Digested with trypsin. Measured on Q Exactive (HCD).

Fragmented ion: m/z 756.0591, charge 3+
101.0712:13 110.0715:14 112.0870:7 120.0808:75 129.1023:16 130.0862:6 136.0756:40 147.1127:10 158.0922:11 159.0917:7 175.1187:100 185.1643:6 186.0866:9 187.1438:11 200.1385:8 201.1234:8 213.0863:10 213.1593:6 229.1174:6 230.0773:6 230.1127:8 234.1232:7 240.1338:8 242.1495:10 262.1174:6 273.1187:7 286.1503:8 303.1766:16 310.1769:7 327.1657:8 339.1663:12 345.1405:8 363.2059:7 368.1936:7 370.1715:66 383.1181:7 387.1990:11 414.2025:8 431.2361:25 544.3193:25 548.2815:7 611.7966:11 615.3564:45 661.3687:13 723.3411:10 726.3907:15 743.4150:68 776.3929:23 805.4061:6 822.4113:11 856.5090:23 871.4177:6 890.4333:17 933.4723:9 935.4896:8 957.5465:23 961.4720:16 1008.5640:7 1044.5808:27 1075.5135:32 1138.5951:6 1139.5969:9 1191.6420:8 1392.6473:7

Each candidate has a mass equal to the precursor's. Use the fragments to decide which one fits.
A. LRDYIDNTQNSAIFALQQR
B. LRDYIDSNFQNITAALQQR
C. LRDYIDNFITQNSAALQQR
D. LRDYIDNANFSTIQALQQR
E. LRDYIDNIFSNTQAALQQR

D

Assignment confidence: very high
Peak annotations: imm Q (101.0712); imm R-17 (112.0870); imm F (120.0808); imm Y (136.0756); y1-17 (158.0922); y1 (175.1187); int NA (186.0866); int ID-28 (201.1234); int ID (229.1174); int DN (230.0773); int NF-28 (234.1232); int IQ (242.1495); int NF (262.1174); y2-17 (286.1503); y2 (303.1766); b3-17 (368.1936); y3 (431.2361); y4 (544.3193); b4 (548.2815); b10^2+ (611.7966); y5 (615.3564); b5 (661.3687); y6-17 (726.3907); y6 (743.4150); b6 (776.3929); b7 (890.4333); a8 (933.4723); y8 (957.5465); b8 (961.4720); y9 (1044.5808); b9 (1075.5135); y10 (1191.6420); b12-18 (1392.6473)